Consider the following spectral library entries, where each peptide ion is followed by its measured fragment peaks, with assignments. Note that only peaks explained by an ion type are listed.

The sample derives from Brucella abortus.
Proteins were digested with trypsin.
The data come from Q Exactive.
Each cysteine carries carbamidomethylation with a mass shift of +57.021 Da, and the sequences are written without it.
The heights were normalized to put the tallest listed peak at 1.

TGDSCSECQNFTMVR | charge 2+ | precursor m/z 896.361
133.043 [0.06] C(cam) immonium
159.076 [0.10] b2
175.119 [0.43] y1
203.066 [0.06] int(DS)
248.069 [0.08] int(SC)
343.124 [0.06] b4-H2O
361.137 [0.22] b4
405.228 [0.36] y3
503.159 [0.09] b5-H2O
506.275 [0.51] y4
521.167 [0.07] b5
653.344 [0.29] y5
767.389 [0.48] y6
1055.479 [0.92] y8
1184.529 [0.55] y9
1254.531 [0.09] y10-NH3
1271.553 [1.00] y10
1431.585 [0.35] y11
1518.609 [0.10] y12
Estimated confidence: high, 99%

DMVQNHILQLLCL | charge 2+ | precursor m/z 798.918
274.123 [0.31] y2-H2O
292.133 [1.00] y2
725.296 [0.25] b6
838.383 [0.29] b7
951.469 [0.23] b8
1079.530 [0.93] b9
1192.610 [0.99] b10
Estimated confidence: high, 99%

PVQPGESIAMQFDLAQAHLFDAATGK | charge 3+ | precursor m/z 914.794
120.082 [0.09] F immonium
169.134 [0.69] a2
187.072 [0.14] int(GE)
197.129 [0.72] b2
204.134 [0.20] y2
284.124 [0.14] int(PGE)
297.192 [0.09] a3
305.183 [0.24] y3
325.188 [1.00] b3
371.155 [0.10] int(PGES)
447.258 [0.31] y5
480.250 [0.07] y9^2
562.288 [0.10] y6
709.349 [0.26] y7
822.442 [0.13] y8
932.457 [0.09] y17^2
959.496 [0.33] y9
967.985 [0.12] y18^2
1030.527 [0.25] y10
1141.559 [0.09] y11-NH3
1158.574 [0.11] y11
1159.581 [0.11] y11 M+1
1201.083 [0.09] y23-NH3^2
1209.601 [0.46] y23^2
1229.613 [0.23] y12
1342.707 [0.22] y13
1604.782 [0.23] y15
1934.924 [0.09] y18
Estimated confidence: high, 99%

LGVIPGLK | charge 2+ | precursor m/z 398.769
130.087 [0.02] y1-NH3
143.118 [0.07] a2
147.113 [0.06] y1
155.082 [0.10] int(PG)
171.113 [0.10] b2
260.197 [0.03] y2
268.166 [0.13] int(IPG)
270.182 [0.10] b3
317.219 [0.07] y3
396.262 [0.06] y4-H2O
414.272 [1.00] y4
527.357 [0.18] y5
626.422 [0.07] y6
Estimated confidence: high, 99%